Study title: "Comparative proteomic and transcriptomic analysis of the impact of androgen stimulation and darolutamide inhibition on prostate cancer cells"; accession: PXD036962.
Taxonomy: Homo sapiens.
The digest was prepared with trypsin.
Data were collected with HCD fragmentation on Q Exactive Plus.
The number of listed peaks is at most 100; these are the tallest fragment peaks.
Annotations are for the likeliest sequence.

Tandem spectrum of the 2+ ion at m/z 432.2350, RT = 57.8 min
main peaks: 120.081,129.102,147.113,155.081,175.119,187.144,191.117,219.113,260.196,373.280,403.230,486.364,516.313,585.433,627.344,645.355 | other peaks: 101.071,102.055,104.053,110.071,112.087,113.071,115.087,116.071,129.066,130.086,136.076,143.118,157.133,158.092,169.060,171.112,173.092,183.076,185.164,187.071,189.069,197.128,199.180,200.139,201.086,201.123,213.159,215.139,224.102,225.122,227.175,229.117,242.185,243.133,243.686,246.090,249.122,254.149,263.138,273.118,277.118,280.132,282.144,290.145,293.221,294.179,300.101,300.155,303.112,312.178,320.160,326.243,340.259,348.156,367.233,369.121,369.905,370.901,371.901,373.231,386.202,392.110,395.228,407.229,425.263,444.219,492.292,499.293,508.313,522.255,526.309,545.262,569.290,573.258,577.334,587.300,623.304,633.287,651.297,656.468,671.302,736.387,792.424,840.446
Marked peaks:
  175.12 y1
  290.15 y2
  403.23 y3
  516.31 y4
  645.36 y5
  792.42 y6
  219.11 b2
  348.16 b3
  158.09 y1-NH3
  273.12 y2-NH3
  386.20 y3-NH3
  627.34 y5-H2O
  191.12 a2
  320.16 a3
  199.18 internal IL-CO
  201.12 internal LD-CO
  215.14 internal EI-CO
  225.12 internal EI-H2O
  227.18 internal IL
  229.12 internal LD
  243.13 internal EI
  249.12 internal FE-CO
  277.12 internal FE
  102.06 E immonium
  112.09 R-NH3 immonium
  120.08 F immonium
Best match: AFEILDR (high, 99%)
Elemental formula: C39H62N10O12
Mass error: +0.7 ppm
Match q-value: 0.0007
Source protein: Kinesin-like protein KIF16B (KIF16B, Q96L93)
Protein positions: 927-933
Organism: Homo sapiens
Precursor neutral mass: 862.455 Da
Stretches of unproven order: none